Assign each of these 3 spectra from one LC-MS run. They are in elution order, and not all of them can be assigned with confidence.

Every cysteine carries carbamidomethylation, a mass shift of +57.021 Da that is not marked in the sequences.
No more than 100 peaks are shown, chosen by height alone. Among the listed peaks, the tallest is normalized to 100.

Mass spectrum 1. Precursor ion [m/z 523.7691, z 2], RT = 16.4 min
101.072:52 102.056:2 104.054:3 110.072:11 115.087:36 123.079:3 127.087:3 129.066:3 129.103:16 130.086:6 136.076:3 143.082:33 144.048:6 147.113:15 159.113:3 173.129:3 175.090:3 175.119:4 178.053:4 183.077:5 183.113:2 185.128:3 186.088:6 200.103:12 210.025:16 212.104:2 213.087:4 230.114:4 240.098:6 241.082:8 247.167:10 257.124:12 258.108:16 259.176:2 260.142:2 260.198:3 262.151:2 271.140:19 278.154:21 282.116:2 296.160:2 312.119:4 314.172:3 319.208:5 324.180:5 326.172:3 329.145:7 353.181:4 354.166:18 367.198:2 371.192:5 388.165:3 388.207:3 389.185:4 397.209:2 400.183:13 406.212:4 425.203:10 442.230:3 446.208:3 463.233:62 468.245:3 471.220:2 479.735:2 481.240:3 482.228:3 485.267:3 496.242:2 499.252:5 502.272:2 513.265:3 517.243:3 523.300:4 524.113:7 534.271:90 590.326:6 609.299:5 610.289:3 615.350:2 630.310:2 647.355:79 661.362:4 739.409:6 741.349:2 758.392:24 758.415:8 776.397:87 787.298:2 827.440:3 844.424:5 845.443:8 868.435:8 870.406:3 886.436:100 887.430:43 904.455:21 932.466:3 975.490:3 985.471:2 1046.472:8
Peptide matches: no confident match

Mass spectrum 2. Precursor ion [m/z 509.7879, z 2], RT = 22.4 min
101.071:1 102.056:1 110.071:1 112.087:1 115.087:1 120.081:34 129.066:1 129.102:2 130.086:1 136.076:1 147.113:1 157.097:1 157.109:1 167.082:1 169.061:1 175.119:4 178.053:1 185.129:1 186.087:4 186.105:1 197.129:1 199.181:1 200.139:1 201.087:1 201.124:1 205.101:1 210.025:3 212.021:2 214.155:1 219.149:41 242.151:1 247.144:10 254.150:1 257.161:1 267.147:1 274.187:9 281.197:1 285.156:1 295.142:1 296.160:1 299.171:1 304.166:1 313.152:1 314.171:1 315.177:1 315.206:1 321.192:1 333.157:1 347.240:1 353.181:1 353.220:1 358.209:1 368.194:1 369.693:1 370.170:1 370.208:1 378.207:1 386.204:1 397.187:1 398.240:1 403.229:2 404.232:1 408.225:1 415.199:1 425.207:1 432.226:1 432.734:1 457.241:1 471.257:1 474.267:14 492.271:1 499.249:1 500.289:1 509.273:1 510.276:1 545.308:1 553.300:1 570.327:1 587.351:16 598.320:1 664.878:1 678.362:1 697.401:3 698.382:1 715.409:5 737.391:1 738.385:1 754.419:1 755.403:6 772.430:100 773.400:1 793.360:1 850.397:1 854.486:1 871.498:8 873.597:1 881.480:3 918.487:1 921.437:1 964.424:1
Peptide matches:
1) NAVFLNNVK (confidence 75%)
2) something else (confidence 25%)
Annotated peaks:
mz,ion
147.11,y1+
474.27,y4+
587.35,y5+
186.09,b2+
285.16,b3+
432.23,b4+
545.31,b5+
773.40,b7+
129.10,y1-H2O+
130.09,y1-NH3+
457.24,y4-NH3+
570.33,y5-NH3+
169.06,b2-NH3+
267.15,b3-H2O+
415.20,b4-NH3+
257.16,a3+
404.23,a4+
120.08,immonium F

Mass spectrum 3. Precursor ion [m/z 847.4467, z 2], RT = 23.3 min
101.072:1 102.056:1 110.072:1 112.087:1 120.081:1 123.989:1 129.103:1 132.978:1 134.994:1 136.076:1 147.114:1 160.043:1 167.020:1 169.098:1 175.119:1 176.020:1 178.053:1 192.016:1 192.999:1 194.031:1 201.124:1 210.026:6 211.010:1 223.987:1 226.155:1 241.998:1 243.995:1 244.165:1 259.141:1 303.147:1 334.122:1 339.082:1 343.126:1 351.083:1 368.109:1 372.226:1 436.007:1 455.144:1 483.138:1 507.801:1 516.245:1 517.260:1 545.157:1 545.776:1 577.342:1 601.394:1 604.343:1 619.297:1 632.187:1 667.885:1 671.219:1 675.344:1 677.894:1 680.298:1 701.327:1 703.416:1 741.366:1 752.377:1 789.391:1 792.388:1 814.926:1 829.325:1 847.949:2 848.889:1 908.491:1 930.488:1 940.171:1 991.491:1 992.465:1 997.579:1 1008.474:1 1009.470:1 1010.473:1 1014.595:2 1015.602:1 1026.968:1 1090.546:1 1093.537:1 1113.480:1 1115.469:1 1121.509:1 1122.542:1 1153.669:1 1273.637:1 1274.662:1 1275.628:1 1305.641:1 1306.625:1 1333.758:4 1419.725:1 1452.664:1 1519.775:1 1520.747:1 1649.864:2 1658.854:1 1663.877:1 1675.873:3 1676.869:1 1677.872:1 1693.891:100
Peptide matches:
1) GSSEYRPTLVSQITR (confidence 60%)
2) something else (confidence 40%)
Annotated peaks:
mz,ion
175.12,y1+
604.34,y5+
703.42,y6+
1014.60,y9+
507.80,y9++
1333.76,y11+
680.30,b6+
991.49,b9+
1090.55,b10+
545.78,b10++
1305.64,b12+
1519.78,b14+
259.14,y2-NH3+
372.23,y3-NH3+
997.58,y9-NH3+
1153.67,y10-NH3+
577.34,y10-NH3++
343.13,b4-H2O+
1693.89,p+
101.07,immonium Q
102.06,immonium E
112.09,immonium R-NH3
136.08,immonium Y
1015.60,y9+ M+1

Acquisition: Species: Acanthamoeba castellanii str. Neff. Cysts bead-beaten, cyst walls purified on Percoll gradient and membrane filtration, reduced, alkylated, trypsin or chymotrypsin digestion; C18 nanoUPLC, 2-40% ACN gradient 40 or 90 min, Q Exactive or Q Exactive HF, data-dependent. Sample details: strain: Neff; material: purified mature cyst walls. Protease for the digest: trypsin.